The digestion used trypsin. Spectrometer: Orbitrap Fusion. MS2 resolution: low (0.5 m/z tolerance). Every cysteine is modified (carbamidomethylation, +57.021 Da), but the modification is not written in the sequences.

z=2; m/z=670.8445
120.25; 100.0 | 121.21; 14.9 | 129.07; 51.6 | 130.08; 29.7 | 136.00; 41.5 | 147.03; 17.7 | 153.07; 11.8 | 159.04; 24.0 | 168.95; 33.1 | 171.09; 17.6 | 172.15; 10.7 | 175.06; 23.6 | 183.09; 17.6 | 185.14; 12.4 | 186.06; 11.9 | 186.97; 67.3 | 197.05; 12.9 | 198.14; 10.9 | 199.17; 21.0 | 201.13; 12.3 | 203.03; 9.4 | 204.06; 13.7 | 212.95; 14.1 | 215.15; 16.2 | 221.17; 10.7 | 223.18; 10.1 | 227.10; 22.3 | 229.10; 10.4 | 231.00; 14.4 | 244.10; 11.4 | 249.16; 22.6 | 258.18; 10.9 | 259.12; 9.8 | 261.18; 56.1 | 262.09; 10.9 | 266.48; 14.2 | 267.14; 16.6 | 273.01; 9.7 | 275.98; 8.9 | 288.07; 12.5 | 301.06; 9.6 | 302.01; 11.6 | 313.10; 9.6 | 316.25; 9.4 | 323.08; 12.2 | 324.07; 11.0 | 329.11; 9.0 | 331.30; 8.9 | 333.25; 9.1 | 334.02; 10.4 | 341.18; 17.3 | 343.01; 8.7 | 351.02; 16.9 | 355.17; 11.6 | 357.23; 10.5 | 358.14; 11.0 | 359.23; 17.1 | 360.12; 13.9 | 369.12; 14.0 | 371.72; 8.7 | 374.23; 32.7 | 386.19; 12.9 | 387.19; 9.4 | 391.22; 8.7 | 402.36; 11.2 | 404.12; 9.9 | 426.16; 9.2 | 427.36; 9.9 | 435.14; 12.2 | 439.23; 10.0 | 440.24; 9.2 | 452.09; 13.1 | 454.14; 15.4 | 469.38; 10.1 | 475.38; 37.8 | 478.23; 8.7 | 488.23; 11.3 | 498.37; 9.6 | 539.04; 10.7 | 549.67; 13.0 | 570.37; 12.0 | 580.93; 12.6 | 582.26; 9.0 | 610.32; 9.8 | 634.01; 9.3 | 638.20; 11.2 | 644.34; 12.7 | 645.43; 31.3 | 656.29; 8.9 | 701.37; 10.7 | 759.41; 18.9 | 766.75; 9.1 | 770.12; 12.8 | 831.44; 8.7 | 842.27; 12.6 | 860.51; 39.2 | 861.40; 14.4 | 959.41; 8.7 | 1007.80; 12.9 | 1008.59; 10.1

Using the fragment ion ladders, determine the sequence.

With a charge of 2+, the precursor at m/z 670.8445 amounts to 1339.674 Da as a neutral molecule.

The y series is read from the C-terminus and starts from water plus a proton (19.018):
y1 147.03: +128.01 = K/Q
y2 204.06: +57.03 = G
y3 261.18: +57.12 = G
y4 374.23: +113.05 = L/I
y5 475.38: +101.15 = T
y7 645.43: +170.05 = a gap that may be A + V, or G + L/I (this step gives no order)
y8 759.41: +113.98 = N
y9 860.51: +101.10 = T
The gap from the last y ion to the whole peptide (MH+) is 480.17, which corresponds to an unread stretch

From a start of one proton (1.007), the b ions read from the N-terminal end:
b? 186.97: +185.96 = a gap that may be W, or A + D, or E + G, or S + V (this step gives no order)
b? 582.26: +395.29 = an unread stretch

b 186.97 plus y 860.51 differs from the neutral mass plus two protons by 294.21 = a gap that may be F + F, or F + M(+15.99), or M + Y, or M(+15.99) + M(+15.99) (this step gives no order)

So far the sequence reads <gap 185.96><gap 294.21>TN<gap 170.05>TLGG(K/Q), with masses in place of the unread parts. Mass does not tell L from I, so L stands for either.

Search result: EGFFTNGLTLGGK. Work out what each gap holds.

185.96: EG, 186.064 by calculation
294.21: FF, 294.137 by calculation
170.05: GL, 170.106 by calculation
Calculated mass 1339.677 Da; observed 1339.674 Da.

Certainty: 0.99
What each peak is: 147.03 y1+, 204.06 y2+, 261.18 y3+, 374.23 y4+, 475.38 y5+, 645.43 y7+, 759.41 y8+, 860.51 y9+, 186.97 b2+, 582.26 b5+, 129.07 y1-H2O+, 244.10 y3-NH3+, 357.23 y4-NH3+, 570.37 y6-H2O+, 159.04 a2+, 120.25 imm. F, 861.40 y9+ 13C